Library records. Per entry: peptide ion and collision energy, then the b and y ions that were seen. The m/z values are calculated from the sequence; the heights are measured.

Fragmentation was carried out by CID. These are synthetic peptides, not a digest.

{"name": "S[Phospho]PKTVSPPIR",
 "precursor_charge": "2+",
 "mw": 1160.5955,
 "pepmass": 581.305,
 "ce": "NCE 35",
 "peak_list": [[175.119, 1, "y1+"], [265.058, 1, "b2+"], [393.153, 2, "b3+"], [449.279, 27, "y8++"], [482.309, 15, "y4+"], [494.201, 3, "b4+"], [497.806, 100, "y9++"], [569.341, 17, "y5+"], [593.269, 1, "b5+"], [668.409, 12, "y6+"], [680.302, 3, "b6+"], [769.457, 57, "y7+"]]}

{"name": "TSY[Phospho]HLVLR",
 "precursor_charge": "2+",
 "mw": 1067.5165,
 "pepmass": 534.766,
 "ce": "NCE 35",
 "peak_list": [[175.119, 18, "y1+"], [189.087, 3, "b2+"], [288.203, 52, "y2+"], [319.211, 10, "y5++"], [387.271, 63, "y3+"], [391.168, 2, "b6++"], [432.117, 8, "b3+"], [440.726, 100, "y6++"], [484.242, 65, "y7++"], [500.355, 50, "y4+"], [569.176, 17, "b4+"], [637.414, 61, "y5+"], [682.260, 37, "b5+"], [781.328, 41, "b6+"], [880.444, 30, "y6+"], [894.412, 27, "b7+"], [967.476, 4, "y7+"]]}

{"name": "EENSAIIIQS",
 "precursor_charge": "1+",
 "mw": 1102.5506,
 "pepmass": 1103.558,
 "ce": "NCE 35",
 "peak_list": [[373.135, 1, "b3+"], [460.277, 5, "y4+"], [531.205, 7, "b5+"], [573.361, 7, "y5+"], [644.398, 44, "y6+"], [731.430, 2, "y7+"], [757.373, 75, "b7+"], [845.473, 1, "y8+"], [870.457, 100, "b8+"], [998.515, 59, "b9+"]]}